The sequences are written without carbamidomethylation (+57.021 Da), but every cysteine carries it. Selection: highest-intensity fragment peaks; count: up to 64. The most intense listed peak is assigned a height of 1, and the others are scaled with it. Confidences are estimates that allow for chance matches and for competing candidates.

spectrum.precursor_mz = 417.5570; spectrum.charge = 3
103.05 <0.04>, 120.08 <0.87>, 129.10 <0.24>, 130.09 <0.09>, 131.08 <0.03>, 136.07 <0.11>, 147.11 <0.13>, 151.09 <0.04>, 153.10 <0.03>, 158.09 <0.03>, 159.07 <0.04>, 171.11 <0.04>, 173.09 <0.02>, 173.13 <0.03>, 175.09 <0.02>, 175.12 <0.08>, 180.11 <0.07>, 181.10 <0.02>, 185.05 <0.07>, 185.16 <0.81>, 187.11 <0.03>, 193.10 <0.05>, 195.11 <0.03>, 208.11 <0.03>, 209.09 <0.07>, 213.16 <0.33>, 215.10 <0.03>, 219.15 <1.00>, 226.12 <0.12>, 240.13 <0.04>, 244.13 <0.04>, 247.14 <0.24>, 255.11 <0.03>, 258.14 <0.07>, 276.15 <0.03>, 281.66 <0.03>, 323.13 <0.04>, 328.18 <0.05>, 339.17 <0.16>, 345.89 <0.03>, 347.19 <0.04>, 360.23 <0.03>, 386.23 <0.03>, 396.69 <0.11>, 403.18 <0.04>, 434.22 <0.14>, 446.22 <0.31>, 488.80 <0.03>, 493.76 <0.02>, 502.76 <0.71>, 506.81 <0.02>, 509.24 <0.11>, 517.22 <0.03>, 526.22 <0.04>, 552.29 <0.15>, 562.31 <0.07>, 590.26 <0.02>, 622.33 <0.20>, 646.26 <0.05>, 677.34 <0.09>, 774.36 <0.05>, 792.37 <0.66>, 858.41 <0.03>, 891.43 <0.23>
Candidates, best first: {"FVLVDDKSAEK": "99%"}
Modified residues: none; Molecular formula: C56H91N13O19; Mass error: -5.0 ppm; Matched intensity: 81%; Bonds covered: 10 of 10; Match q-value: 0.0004; Species: Mytilus galloprovincialis; Order not shown by the fragments: none
Peak identities: {"120.08": "imm F", "129.10": "y1-H2O", "130.09": "y1-NH3", "131.08": "int. SA-CO", "147.11": "y1", "159.07": "int. SA", "185.16": "int. VL-CO", "187.11": "int. VD-CO", "213.16": "int. VL", "215.10": "int. VD", "219.15": "a2", "244.13": "int. DK", "247.14": "b2", "258.14": "y2-H2O", "276.15": "y2", "281.66": "y5^2+", "328.18": "int. LVD", "339.17": "y6^2+", "347.19": "y3", "360.23": "b3", "396.69": "y7^2+", "434.22": "y4", "446.22": "y8^2+", "493.76": "y9-H2O^2+", "502.76": "y9^2+", "552.29": "y10^2+", "562.31": "y5", "677.34": "y6", "774.36": "y7-H2O", "792.37": "y7", "891.43": "y8"}

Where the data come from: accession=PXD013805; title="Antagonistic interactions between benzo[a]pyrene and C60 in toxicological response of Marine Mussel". Organism: Mytilus galloprovincialis. Conditions of this sample: material: digestive gland. enzyme=trypsin. Which instrument? LTQ Orbitrap Velos.